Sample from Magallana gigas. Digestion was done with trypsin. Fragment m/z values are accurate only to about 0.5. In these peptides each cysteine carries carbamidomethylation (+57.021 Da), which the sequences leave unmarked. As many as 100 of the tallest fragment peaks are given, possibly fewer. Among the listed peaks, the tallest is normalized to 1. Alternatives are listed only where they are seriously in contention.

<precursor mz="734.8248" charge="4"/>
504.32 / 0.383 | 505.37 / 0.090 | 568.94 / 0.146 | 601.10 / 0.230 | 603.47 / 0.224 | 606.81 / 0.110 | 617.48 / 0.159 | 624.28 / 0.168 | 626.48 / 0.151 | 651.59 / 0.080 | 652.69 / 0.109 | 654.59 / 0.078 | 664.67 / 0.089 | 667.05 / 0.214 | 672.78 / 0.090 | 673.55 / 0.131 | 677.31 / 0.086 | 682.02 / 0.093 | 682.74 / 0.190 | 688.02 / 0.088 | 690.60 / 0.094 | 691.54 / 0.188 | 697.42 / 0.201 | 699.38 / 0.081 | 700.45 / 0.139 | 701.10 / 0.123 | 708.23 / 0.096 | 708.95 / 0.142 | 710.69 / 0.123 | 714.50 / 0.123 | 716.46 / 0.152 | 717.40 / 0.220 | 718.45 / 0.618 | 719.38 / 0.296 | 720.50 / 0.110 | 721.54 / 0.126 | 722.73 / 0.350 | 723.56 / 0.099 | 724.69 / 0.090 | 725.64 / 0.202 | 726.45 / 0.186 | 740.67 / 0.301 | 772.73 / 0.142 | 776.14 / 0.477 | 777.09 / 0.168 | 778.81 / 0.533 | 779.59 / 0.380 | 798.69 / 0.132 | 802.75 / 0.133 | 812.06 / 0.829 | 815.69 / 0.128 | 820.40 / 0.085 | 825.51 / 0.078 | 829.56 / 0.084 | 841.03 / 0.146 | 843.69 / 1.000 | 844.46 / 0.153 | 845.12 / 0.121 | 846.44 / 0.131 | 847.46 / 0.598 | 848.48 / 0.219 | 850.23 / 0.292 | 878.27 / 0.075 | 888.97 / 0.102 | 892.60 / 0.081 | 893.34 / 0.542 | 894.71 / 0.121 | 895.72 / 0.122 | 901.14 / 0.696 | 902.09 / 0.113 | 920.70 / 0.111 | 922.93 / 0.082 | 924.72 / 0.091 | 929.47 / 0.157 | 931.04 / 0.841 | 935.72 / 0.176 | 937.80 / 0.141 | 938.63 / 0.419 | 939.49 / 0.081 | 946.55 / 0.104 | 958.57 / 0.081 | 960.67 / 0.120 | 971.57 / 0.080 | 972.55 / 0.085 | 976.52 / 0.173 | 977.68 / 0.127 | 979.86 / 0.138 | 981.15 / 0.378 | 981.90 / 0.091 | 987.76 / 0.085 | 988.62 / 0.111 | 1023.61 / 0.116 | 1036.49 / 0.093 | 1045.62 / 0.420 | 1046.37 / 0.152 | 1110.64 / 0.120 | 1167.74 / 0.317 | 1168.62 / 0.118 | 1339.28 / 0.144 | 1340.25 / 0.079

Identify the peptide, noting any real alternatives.
1. AVDLEKEEREEDLEDCEEDVDELK: almost certain

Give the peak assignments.
504.32  y4
603.47  y5
718.45  y6
847.46  y7
976.52  y8
722.73  b12^2
843.69  b14^2
901.14  b15^2
981.15  b16^2
654.59  b16^3
1045.62  b17^2
740.67  b18^3
1167.74  b19^2
812.06  b20^3
1339.28  b22^2
893.34  b22^3
931.04  b23^3
778.81  b13^2 or b19^3
505.37  y4 iso1
719.38  y6 iso1
848.48  y7 iso1
977.68  y8 iso1

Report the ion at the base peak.
m/z 843.69 corresponds to b14^2, i.e. the first 14 residues (AVDLEKEEREEDLE), charge 2+.

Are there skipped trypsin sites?
Yes, 2: after K6 and R9.